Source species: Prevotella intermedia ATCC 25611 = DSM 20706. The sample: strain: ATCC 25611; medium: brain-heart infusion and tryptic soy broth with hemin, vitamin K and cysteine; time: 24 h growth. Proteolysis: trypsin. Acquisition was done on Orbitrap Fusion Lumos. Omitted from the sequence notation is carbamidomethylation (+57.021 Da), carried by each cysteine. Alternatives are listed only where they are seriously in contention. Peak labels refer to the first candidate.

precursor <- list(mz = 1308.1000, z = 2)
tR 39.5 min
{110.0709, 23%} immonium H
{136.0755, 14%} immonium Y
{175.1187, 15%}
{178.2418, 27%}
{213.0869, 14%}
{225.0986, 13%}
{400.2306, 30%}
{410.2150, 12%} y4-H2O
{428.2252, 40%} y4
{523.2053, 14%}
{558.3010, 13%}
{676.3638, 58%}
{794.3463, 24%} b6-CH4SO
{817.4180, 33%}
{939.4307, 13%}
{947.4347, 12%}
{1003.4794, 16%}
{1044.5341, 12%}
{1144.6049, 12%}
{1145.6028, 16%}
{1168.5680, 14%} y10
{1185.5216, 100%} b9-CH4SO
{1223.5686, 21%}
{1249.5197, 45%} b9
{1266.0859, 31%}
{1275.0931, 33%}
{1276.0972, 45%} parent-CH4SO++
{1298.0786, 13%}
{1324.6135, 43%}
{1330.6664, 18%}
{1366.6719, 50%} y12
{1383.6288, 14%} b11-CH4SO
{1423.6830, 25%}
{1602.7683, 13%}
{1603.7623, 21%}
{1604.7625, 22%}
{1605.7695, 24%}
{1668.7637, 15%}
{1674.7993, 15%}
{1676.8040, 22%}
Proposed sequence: EFM(+15.99)RYDYIDPTPWNETIHSGK
Est. probability: 0.60
Alternatives: nothing close